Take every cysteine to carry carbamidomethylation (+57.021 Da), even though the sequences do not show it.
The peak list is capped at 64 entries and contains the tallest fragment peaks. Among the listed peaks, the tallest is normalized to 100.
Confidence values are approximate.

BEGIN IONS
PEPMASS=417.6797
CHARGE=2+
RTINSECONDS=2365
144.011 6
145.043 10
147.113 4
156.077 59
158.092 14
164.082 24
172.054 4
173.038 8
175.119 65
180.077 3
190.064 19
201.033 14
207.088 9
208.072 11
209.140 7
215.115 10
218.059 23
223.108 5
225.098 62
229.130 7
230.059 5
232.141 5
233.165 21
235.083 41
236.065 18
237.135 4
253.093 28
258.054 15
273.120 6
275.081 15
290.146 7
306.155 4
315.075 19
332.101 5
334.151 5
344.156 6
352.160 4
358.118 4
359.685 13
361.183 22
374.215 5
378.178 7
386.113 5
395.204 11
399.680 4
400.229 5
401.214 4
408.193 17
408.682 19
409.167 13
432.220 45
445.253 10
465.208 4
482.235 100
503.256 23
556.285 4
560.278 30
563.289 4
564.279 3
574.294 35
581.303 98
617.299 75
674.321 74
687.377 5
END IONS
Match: GCNVNDR - 80% or anything else - 20%
Precursor neutral mass: 833.345 Da
What each peak is: 617.299 -> y5, 175.119 -> y1, 218.059 -> b2, 503.256 -> y4, 315.075 -> b3-NH3, 190.064 -> a2, 158.092 -> y1-NH3, 409.167 -> p-NH3++, 290.146 -> y2, 273.120 -> y2-NH3, 332.101 -> b3

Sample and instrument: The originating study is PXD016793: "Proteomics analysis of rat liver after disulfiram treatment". Material from Rattus norvegicus was analysed. Sample details: strain: Sprague-Dawley; material: liver; treatment: none (standard diet alone); dose: 0 mg/kg body weight; medium: standard diet; time: 12 weeks. Cleaved with trypsin. MS2 spectra: HCD, acquired on Q Exactive.